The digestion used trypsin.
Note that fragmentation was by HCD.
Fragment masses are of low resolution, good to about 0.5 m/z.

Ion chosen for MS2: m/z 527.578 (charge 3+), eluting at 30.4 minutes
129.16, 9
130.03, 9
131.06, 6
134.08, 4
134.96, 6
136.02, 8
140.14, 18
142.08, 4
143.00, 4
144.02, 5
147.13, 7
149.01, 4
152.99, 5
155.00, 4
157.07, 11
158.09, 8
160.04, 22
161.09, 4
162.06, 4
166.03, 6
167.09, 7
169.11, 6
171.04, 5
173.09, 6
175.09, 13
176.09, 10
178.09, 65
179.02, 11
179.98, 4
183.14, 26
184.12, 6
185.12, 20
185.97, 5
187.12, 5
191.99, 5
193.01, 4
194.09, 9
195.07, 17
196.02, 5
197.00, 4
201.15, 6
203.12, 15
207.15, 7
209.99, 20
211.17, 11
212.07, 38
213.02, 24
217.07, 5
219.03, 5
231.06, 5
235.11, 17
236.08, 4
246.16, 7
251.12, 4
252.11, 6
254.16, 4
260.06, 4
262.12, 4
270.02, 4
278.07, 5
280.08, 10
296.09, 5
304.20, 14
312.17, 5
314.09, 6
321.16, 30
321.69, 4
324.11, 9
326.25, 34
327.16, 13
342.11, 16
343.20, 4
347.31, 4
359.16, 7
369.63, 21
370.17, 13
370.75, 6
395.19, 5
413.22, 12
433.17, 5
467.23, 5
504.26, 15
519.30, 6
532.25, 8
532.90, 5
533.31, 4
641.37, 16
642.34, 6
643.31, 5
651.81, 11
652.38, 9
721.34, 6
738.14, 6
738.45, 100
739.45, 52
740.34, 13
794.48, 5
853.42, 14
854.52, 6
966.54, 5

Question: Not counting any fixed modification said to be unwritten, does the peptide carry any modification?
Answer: No reportable modification.

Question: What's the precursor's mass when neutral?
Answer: 1579.712 Da, which is the difference m/z − 1.00728 multiplied by 3.

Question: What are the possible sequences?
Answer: ETEASPLDPHAEER (0.99)

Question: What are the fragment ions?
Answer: 738.45 y6, 739.45 y6 isotope, 321.16 y5++, 641.37 y5, 342.11 b3-H2O, 504.26 y4, 203.12 a2, 853.42 y7, 304.20 y2, 175.09 y1, 413.22 b4-H2O or b8-H2O++, 157.07 y1-H2O, 532.25 y9++, 642.34 y5 isotope, 854.52 y7 isotope, 721.34 y6-NH3, 231.06 b2, 433.17 y3, 966.54 y8

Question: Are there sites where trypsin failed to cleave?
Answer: There are none.